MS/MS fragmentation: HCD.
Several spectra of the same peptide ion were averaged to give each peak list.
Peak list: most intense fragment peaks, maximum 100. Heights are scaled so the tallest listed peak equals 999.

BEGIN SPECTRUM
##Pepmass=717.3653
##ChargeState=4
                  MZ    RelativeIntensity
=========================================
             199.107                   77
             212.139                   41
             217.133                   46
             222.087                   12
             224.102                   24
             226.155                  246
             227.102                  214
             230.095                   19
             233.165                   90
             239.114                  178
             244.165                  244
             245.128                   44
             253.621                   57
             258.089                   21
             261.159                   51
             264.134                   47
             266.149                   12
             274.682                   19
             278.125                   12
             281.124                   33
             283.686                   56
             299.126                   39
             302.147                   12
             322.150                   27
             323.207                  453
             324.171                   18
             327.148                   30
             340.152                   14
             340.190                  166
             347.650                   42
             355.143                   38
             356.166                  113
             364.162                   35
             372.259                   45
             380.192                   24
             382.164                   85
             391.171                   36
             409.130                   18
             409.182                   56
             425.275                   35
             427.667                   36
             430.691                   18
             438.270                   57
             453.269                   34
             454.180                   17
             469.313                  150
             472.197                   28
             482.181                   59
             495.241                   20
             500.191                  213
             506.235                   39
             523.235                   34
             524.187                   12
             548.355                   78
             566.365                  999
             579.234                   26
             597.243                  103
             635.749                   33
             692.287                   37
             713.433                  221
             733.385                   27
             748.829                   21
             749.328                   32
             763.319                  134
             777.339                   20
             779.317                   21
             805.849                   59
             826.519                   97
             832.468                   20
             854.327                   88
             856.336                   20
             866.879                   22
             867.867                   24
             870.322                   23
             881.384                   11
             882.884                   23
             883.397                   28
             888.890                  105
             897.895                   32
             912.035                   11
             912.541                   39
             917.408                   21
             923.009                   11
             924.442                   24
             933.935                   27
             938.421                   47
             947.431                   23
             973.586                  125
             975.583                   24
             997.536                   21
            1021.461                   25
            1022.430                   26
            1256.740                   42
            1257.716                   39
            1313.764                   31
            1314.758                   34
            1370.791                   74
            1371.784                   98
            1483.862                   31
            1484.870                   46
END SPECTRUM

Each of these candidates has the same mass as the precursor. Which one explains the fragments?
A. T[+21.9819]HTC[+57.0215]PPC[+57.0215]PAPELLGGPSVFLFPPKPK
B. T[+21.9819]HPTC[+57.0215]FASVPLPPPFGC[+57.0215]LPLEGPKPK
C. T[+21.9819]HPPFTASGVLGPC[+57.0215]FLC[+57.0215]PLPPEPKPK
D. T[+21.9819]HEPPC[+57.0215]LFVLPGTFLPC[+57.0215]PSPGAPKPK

A. b and y ions matched in the spectrum: 20 for A, 4 for B, 4 for C and 4 for D.

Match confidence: 0.99
What each peak is:
226.155 → y2-H2O
244.165 → y2
266.149 → internal PAP
283.686 → y5²⁺
323.207 → internal PPK
340.190 → internal PEL
355.143 → internal C[+57.0215]PP
372.259 → y3
453.269 → internal PELL
469.313 → y4
523.235 → internal PPC[+57.0215]PA
566.365 → y5
635.749 → b11²⁺
692.287 → b12²⁺
713.433 → y6
748.829 → b13²⁺
749.328 → b13²⁺ isotope
777.339 → b14²⁺
805.849 → b15²⁺
826.519 → y7
888.890 → b17-H2O²⁺
897.895 → b17²⁺
912.035 → y17²⁺
938.421 → b18-H2O²⁺
947.431 → b18²⁺
973.586 → y8
1256.740 → y11
1313.764 → y12
1314.758 → y12 isotope
1370.791 → y13
1371.784 → y13 isotope
1483.862 → y14
1484.870 → y14 isotope